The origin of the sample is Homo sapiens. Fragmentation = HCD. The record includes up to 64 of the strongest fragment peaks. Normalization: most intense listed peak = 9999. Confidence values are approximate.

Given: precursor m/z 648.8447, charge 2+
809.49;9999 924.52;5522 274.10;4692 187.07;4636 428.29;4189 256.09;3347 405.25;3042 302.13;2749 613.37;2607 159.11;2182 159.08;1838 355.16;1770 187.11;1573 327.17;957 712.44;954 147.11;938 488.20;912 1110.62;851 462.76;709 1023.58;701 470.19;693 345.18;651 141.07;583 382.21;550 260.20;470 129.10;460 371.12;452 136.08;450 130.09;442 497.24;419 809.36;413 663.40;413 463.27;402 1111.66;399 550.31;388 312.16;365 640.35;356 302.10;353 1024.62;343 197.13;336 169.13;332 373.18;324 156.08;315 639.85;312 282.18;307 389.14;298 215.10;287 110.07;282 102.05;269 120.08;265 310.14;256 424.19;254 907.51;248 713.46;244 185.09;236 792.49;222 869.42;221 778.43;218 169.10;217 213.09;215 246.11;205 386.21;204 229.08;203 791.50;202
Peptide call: GESVDPVGQPALK
Estimated probability: 99%
Other contenders: none
Mods: none
Error: +2.1 ppm
Intensity explained: 86%
Bonds covered: 9 of 12
Order not fixed by the main ion series: G1-E2, G8-Q9, P10-A11
Ions assigned:
147.11,y_1+
260.20,y_2+
428.29,y_4+
613.37,y_6+
712.44,y_7+
809.49,y_8+
405.25,y_8++
924.52,y_9+
462.76,y_9++
1023.58,y_10+
1110.62,y_11+
187.07,b_2+
274.10,b_3+
373.18,b_4+
488.20,b_5+
129.10,y_1-H2O+
130.09,y_1-NH3+
256.09,b_3-H2O+
355.16,b_4-H2O+
470.19,b_5-H2O+
159.08,a_2+
246.11,a_3+
345.18,a_4+
159.11,int(SV-CO)
169.10,int(PA)
169.13,int(PV-CO)
185.09,int(DP-CO)
187.11,int(SV)
197.13,int(PV)
213.09,int(DP)
215.10,int(VD)
282.18,int(PAL)
302.13,int(SVD)
312.16,int(VDP)
382.21,int(PVGQ)
102.05,immonium E